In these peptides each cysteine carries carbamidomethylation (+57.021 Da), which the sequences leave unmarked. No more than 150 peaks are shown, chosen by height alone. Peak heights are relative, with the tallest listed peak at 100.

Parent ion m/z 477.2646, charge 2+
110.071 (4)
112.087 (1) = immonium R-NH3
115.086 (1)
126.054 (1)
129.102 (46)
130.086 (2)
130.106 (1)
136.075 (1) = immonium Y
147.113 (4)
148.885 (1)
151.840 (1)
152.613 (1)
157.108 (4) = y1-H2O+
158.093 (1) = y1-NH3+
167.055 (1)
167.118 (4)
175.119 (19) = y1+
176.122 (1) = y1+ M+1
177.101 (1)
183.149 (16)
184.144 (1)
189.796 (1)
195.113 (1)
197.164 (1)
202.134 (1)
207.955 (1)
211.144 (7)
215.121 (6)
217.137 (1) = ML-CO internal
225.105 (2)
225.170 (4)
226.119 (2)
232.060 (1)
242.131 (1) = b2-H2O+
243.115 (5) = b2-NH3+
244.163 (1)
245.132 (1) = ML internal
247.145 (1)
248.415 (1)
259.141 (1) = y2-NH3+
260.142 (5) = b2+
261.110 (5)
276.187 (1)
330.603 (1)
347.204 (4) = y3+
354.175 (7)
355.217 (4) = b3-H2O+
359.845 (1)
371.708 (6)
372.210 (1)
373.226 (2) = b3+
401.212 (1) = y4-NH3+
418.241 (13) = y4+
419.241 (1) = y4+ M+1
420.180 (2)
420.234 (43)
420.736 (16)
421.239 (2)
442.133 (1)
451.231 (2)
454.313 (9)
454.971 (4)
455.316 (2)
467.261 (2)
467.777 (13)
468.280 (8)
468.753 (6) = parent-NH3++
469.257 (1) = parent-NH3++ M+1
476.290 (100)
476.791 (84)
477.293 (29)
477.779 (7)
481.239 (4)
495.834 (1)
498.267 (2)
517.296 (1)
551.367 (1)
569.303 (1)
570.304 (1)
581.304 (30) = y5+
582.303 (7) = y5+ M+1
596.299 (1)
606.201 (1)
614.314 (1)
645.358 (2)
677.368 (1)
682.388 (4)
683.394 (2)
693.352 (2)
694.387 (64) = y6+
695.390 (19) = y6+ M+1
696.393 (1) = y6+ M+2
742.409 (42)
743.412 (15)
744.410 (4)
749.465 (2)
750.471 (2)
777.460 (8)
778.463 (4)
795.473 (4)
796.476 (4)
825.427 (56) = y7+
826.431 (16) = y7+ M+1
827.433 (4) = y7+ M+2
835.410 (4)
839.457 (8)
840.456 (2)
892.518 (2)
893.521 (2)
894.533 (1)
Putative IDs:
1) KMLYAATR (prob. 99%)
Molecular formula: C42H72N12O11S | Calculated monoisotopic mass: 952.5164 Da | Mass error: -1.9 ppm | Matched intensity: 32% | Residues the ladder does not order: A6-T7

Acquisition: Sample source (organism): Homo sapiens. Spectra were acquired by HCD fragmentation.